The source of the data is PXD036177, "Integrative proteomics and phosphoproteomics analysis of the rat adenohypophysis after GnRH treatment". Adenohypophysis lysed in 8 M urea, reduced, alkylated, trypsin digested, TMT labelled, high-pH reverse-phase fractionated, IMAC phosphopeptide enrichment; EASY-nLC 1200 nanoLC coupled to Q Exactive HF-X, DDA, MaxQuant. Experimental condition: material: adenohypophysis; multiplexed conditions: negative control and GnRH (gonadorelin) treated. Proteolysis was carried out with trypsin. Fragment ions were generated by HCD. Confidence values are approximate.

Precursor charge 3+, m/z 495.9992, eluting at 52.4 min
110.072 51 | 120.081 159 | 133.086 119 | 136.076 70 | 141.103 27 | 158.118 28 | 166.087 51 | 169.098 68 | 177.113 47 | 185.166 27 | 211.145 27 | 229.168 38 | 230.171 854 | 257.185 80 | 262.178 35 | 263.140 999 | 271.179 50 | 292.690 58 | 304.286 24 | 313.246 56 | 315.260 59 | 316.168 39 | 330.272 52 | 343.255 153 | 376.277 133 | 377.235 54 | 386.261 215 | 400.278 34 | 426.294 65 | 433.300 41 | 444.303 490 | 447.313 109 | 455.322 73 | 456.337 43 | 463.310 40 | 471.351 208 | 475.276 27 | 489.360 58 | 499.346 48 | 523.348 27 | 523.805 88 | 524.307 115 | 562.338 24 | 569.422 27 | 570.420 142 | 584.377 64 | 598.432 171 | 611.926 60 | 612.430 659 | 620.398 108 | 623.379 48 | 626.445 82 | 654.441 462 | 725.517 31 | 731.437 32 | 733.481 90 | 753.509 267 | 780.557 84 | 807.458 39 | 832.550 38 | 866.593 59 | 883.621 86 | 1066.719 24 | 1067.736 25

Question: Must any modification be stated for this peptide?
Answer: Yes, this peptide carries a TMT 6/10/11-plex tag on the N-terminus and a TMT 6/10/11-plex tag on K7.

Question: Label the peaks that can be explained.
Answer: 166.09 = y1+, 263.14 = y2+, 620.40 = y3+, 733.48 = y4+, 832.55 = y5+, 343.26 = b1+, 444.30 = b2+, 654.44 = b4+, 753.51 = b5+, 866.59 = b6+, 612.43 = b7++, 426.29 = b2-H2O+, 523.35 = b3-H2O+, 315.26 = a1+, 626.45 = a4+, 725.52 = a5+, 211.15 = internal PL, 455.32 = internal K(tmt)P, 471.35 = internal LK(tmt), 570.42 = internal VLK(tmt), 780.56 = internal PLVLK(tmt), 120.08 = imm F, 230.17 = whole tag

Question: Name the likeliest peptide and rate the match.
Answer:
1) (tmt)-LTPLVLK(tmt)PF (very strong)

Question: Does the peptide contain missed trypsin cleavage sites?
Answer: It has none.